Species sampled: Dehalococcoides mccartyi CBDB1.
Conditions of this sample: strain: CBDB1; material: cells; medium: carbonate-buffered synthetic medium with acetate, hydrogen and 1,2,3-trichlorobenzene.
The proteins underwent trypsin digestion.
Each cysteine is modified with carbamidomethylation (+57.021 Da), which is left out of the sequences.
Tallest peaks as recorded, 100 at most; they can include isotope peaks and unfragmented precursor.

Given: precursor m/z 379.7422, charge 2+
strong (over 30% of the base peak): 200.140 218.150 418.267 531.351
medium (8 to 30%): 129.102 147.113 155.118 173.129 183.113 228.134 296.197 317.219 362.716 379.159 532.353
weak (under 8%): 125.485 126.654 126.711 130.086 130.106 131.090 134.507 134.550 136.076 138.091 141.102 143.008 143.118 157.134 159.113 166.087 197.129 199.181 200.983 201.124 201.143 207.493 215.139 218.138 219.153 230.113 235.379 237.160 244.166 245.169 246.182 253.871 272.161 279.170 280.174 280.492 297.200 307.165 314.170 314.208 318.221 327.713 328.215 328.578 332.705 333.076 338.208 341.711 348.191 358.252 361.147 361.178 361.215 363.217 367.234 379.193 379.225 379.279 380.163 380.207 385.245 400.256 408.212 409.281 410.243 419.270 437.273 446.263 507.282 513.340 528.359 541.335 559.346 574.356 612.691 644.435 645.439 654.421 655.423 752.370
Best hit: NILTVAK
Certainty: high, 99%
PTMs: none
Chemical formula: C34H63N9O10
From protein: ABC transporter, permease protein (cbdbA1290, A0A916KN04)
Protein positions: 3-9
Observed mass: 757.470 Da
Explained peaks: 129.102 -> y1-H2O; 130.086 -> y1-NH3; 130.106 -> y1-H2O isotope; 131.090 -> y1-NH3 isotope; 147.113 -> y1; 197.129 -> int. LT-H2O; 200.140 -> a2; 201.124 -> y2-NH3; 201.143 -> a2 isotope; 215.139 -> int. LT; 218.150 -> y2; 219.153 -> y2 isotope; 228.134 -> b2; 272.161 -> int. TVA; 314.208 -> y6-NH3++; 317.219 -> y3; 318.221 -> y3 isotope; 385.245 -> int. LTVA; 400.256 -> y4-H2O; 418.267 -> y4; 419.270 -> y4 isotope; 513.340 -> y5-H2O; 531.351 -> y5; 532.353 -> y5 isotope; 541.335 -> b5; 644.435 -> y6; 645.439 -> y6 isotope